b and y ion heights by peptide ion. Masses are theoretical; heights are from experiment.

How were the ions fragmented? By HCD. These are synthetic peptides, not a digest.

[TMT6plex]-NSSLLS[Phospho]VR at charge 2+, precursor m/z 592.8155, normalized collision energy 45
175.12|1.000 "y1"
274.19|0.270 "y2"
344.21|0.320 "b1"
431.25|0.240 "b2"
518.28|0.870 "b3"
631.36|0.650 "b4"
744.45|0.150 "b5"

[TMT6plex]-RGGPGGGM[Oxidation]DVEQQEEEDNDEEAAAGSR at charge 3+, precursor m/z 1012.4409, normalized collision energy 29
175.12|0.136 "y1"
262.15|0.045 "y2"
319.17|0.273 "y3"
386.27|0.136 "b1"
390.21|0.318 "y4"
461.25|0.273 "y5"
500.31|0.091 "b3"
515.75|0.955 "b9^2"
532.28|0.409 "y6"
565.28|0.182 "b10^2"
629.81|0.455 "b11^2"
661.33|0.318 "y7"
693.84|0.364 "b12^2"
711.41|0.045 "b6"
757.86|0.364 "b13^2"
790.37|1.000 "y8"
822.39|0.364 "b14^2"
886.91|0.273 "b15^2"
905.40|0.318 "y9"
951.43|0.227 "b16^2"
1008.94|0.364 "b17^2"
1019.44|0.727 "y10"
1030.49|0.182 "b9"
1065.96|0.091 "b18^2"
1123.48|0.227 "b19^2"
1129.56|0.045 "b10"
1134.47|0.545 "y11"
1188.00|0.091 "b20^2"
1252.52|0.136 "b21^2"
1258.60|0.136 "b11"
1263.51|0.500 "y12"
1288.04|0.091 "b22^2"
1359.08|0.045 "b24^2"
1386.66|0.091 "b12"
1392.55|0.500 "y13"
1521.59|0.364 "y14"
1649.65|0.136 "y15"
1777.71|0.091 "y16"
1906.75|0.045 "y17"

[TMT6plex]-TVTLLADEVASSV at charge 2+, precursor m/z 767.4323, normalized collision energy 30
118.09|0.030 "y1"
205.12|0.180 "y2"
292.15|0.100 "y3"
331.22|0.020 "b1"
363.19|0.040 "y4"
430.29|0.090 "b2"
531.33|0.100 "b3"
644.42|0.570 "b4"
757.50|0.630 "b5"
828.54|0.600 "b6"
943.57|0.420 "b7"
1072.61|1.000 "b8"
1171.68|0.290 "b9"
1242.71|0.180 "b10"
1329.75|0.020 "b11"

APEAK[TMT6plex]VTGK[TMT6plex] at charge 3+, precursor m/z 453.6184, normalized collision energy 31
169.10|0.190 "b2"
298.14|0.200 "b3"
363.72|0.410 "b5^2"
369.18|0.050 "b4"
376.28|0.200 "y1"
413.26|0.090 "b6^2"
433.30|0.550 "y2"
463.78|0.050 "b7^2"
495.84|0.340 "y5^2"
531.36|0.670 "y6^2"
534.34|1.000 "y3"
595.88|0.750 "y7^2"
633.41|0.400 "y4"
644.41|0.150 "y8^2"
726.43|0.020 "b5"

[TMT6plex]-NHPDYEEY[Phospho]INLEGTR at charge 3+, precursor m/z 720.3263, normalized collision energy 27
175.12|0.170 "y1"
276.17|0.060 "y2"
333.19|0.340 "y3"
344.21|0.140 "b1"
347.18|0.720 "b4^2"
428.71|0.300 "b5^2"
462.23|0.370 "y4"
481.27|1.000 "b2"
493.23|0.580 "b6^2"
557.75|0.600 "b7^2"
575.31|0.200 "y5"
679.27|0.930 "b8^2"
689.36|0.710 "y6"
693.35|0.180 "b4"
735.81|0.200 "b9^2"
792.83|0.210 "b10^2"
802.44|0.290 "y7"
839.85|0.380 "y13^2"
856.42|0.110 "b5"
985.46|0.110 "b6"
1045.47|0.190 "y8"
1174.51|0.170 "y9"

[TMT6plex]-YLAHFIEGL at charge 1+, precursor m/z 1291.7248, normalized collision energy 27
393.23|0.100 "b1"
506.32|0.270 "b2"
577.35|0.590 "b3"
578.32|0.010 "y5"
714.41|0.930 "b4"
715.38|0.260 "y6"
786.41|0.120 "y7"
861.48|1.000 "b5"
899.50|0.130 "y8"
974.57|0.830 "b6"
1103.61|0.800 "b7"
1160.63|0.220 "b8"

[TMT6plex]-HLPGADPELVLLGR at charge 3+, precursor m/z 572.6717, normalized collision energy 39
175.12|0.110 "y1"
232.14|0.110 "y2"
240.66|0.040 "b2^2"
289.19|0.030 "b3^2"
317.70|0.240 "b4^2"
345.22|0.180 "y3"
353.22|0.060 "b5^2"
367.23|0.880 "b1"
410.73|0.430 "b6^2"
448.78|0.070 "y8^2"
458.31|0.420 "y4"
459.26|0.040 "b7^2"
480.31|1.000 "b2"
523.78|0.120 "b8^2"
557.38|0.450 "y5"
580.32|0.010 "b9^2"
634.39|0.060 "b4"
670.46|0.420 "y6"
705.42|0.070 "b5"
799.50|0.180 "y7"
820.45|0.290 "b6"
896.56|0.340 "y8"
1011.58|0.020 "y9"
1046.55|0.040 "b8"
1139.64|0.020 "y11"

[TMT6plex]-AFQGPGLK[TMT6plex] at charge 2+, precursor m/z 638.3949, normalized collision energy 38
301.21|0.860 "b1"
376.28|0.820 "y1"
448.28|0.600 "b2"
489.36|0.140 "y2"
546.38|0.120 "y3"
576.33|0.700 "b3"
633.36|0.450 "b4"
643.43|0.670 "y4"
700.46|1.000 "y5"
787.43|0.140 "b6"
828.51|0.270 "y6"
900.51|0.190 "b7"
975.58|0.380 "y7"

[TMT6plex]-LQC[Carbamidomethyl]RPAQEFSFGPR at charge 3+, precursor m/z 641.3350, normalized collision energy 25
175.12|0.160 "y1"
272.17|0.060 "y2"
329.19|0.070 "y3"
343.25|0.190 "b1"
394.23|0.840 "b4^2"
471.31|0.170 "b2"
478.27|0.070 "b6^2"
542.30|0.120 "b7^2"
568.28|0.190 "y10^2"
606.82|0.600 "b8^2"
631.34|0.160 "b3"
646.33|0.100 "y11^2"
680.36|0.150 "b9^2"
710.36|0.440 "y6"
723.87|0.420 "b10^2"
726.35|0.100 "y12^2"
790.38|0.230 "y13^2"
797.41|0.470 "b11^2"
825.92|1.000 "b12^2"
839.40|0.200 "y7"
874.44|0.170 "b13^2"
967.46|0.130 "y8"
1135.55|0.580 "y10"

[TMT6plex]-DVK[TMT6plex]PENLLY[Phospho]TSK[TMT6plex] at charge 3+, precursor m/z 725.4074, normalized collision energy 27
345.20|0.180 "b1"
376.28|0.210 "y1"
401.27|0.700 "b3^2"
463.31|0.170 "y2"
514.31|0.440 "b5^2"
564.36|0.460 "y3"
571.33|0.320 "b6^2"
627.88|1.000 "b7^2"
684.42|0.840 "b8^2"
805.93|0.560 "b9^2"
807.39|0.530 "y4"
865.98|0.120 "y10^2"
915.51|0.340 "y11^2"
920.47|0.330 "y5"
1033.55|0.130 "y6"
1147.60|0.130 "y7"
1373.69|0.150 "y9"

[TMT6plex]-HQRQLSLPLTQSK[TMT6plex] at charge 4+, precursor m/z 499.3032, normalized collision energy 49
184.12|0.020 "b1^2"
232.16|0.030 "y2^2"
260.49|0.070 "b4^3"
326.20|0.520 "b3^2"
327.19|0.030 "b6^3"
367.23|0.320 "b1"
376.28|0.800 "y1"
390.23|0.400 "b4^2"
446.77|0.340 "b5^2"
463.31|0.940 "y2"
490.29|1.000 "b6^2"
495.29|0.150 "b2"
546.83|0.170 "b7^2"
591.37|0.200 "y3"
595.35|0.070 "b8^2"
651.39|0.140 "b3"
692.41|0.090 "y4"
779.45|0.070 "b4"
892.53|0.060 "b5"
979.56|0.120 "b6"
1092.65|0.030 "b7"

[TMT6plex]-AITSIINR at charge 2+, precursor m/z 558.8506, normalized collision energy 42
175.12|0.880 "y1"
289.16|0.100 "y2"
301.21|0.560 "b1"
402.25|0.090 "y3"
414.29|0.290 "b2"
515.33|0.320 "y4"
602.36|1.000 "y5"
703.41|0.180 "y6"
715.46|0.450 "b5"
816.49|0.190 "y7"
828.54|0.110 "b6"

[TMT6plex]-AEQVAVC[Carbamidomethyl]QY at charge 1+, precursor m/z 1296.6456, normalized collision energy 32
301.21|0.120 "b1"
430.25|0.280 "b2"
470.17|0.040 "y3"
558.31|0.780 "b3"
657.38|0.680 "b4"
728.41|1.000 "b5"
827.48|0.410 "b6"
987.51|0.110 "b7"
1115.57|0.030 "b8"

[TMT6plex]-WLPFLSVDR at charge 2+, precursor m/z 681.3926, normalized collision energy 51
175.12|1.000 "y1"
290.15|0.080 "y2"
389.21|0.040 "y3"
416.25|0.800 "b1"
476.25|0.070 "y4"
529.33|0.650 "b2"
589.33|0.050 "y5"
626.39|0.040 "b3"
736.40|0.020 "y6"
773.45|0.090 "b4"
833.45|0.060 "y7"